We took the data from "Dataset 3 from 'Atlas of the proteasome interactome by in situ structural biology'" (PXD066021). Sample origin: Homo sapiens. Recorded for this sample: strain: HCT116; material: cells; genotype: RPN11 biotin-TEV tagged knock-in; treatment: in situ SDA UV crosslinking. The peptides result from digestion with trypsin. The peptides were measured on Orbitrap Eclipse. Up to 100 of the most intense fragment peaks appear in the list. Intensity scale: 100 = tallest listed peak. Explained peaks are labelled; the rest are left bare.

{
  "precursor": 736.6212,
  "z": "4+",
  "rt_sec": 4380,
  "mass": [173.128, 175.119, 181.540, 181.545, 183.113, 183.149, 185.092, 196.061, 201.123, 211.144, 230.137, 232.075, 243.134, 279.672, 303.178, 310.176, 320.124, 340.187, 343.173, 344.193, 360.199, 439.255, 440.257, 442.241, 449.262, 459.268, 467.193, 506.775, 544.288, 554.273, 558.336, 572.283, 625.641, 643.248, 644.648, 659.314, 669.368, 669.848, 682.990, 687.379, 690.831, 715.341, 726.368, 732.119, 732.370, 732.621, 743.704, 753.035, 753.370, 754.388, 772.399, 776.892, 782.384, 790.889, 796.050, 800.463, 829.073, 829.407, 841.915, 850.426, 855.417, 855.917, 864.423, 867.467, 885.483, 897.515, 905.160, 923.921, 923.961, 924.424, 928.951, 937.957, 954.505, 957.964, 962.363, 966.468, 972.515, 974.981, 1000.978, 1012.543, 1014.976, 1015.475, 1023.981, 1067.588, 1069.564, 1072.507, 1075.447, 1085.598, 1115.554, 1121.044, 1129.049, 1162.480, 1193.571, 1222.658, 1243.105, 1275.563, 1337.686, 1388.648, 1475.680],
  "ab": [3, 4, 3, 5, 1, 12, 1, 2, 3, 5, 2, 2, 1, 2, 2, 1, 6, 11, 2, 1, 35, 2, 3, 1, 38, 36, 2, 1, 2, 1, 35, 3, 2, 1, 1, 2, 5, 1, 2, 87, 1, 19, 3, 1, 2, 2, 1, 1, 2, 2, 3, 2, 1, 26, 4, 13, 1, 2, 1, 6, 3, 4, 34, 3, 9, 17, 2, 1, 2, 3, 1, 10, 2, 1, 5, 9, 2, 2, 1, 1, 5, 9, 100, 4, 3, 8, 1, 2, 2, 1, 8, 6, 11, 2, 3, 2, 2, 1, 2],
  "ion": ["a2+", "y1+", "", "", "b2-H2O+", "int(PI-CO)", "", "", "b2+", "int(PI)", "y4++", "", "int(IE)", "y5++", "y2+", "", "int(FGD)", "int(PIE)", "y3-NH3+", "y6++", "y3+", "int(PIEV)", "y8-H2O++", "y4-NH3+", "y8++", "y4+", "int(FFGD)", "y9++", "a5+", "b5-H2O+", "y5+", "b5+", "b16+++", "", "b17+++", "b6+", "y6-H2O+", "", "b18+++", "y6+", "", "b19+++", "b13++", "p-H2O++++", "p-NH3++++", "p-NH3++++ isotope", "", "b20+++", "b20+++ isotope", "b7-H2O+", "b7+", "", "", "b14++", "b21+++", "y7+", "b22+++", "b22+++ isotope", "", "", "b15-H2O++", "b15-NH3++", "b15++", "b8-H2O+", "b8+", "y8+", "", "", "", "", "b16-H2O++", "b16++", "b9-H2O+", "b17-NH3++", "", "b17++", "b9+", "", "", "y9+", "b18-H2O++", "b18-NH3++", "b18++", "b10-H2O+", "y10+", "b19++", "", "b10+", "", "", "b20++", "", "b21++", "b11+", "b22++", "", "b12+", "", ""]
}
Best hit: SLFSHSLISIHDNEFFGDPIEVVGQR
Estimated confidence: 99%
Other candidates: -
Mods: none; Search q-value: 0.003; From protein: Ubiquitin-protein ligase E3C (UBE3C, Q15386); Position in protein: 505-530; Order not fixed by the main ion series: S1-L2, F3-H5